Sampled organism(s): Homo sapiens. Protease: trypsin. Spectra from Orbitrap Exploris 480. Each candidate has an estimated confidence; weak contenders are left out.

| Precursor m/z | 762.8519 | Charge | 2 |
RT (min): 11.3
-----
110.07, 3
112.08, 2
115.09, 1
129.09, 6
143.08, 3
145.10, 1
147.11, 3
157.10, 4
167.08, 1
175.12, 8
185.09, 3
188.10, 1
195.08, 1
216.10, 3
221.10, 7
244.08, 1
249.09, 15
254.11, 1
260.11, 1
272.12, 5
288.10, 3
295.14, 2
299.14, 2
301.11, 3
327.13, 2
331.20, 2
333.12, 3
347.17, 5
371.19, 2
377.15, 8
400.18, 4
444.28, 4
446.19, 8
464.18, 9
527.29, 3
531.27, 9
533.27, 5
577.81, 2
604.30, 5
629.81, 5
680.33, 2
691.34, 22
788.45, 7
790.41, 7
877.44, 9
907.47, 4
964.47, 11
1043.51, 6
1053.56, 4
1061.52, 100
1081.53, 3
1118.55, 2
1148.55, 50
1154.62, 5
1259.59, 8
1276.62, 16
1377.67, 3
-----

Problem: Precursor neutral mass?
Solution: Applying (m/z − 1.00728) × 2 yields 1523.689 Da.

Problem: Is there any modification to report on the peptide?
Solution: Yes, specifically oxidation on M1.

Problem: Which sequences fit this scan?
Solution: M(ox)TQSPSSVSASVGDR (almost certain, 99%)

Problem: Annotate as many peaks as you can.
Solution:
- 175.12: y1
- 347.17: y3
- 533.27: y5
- 604.30: y6
- 691.34: y7
- 790.41: y8
- 877.44: y9
- 964.47: y10
- 1061.52: y11
- 531.27: y11^2+
- 1148.55: y12
- 1276.62: y13
- 1377.67: y14
- 249.09: b2
- 377.15: b3
- 464.18: b4
- 1043.51: y11-H2O
- 1259.59: y13-NH3
- 629.81: y13-H2O^2+
- 680.33: y14-H2O^2+
- 185.09: b2-CH4SO
- 400.18: b4-CH4SO
- 221.10: a2
- 157.10: VG internal
- 188.10: QS-CO internal
- 216.10: QS internal
- 254.11: SPS-H2O internal
- 272.12: SPS internal
- 371.19: PSSV internal

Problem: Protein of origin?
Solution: Immunoglobulin kappa variable 1D-12 (IGKV1D-12, P01611), residues 26 to 40; number of other genes with the same peptide: 1.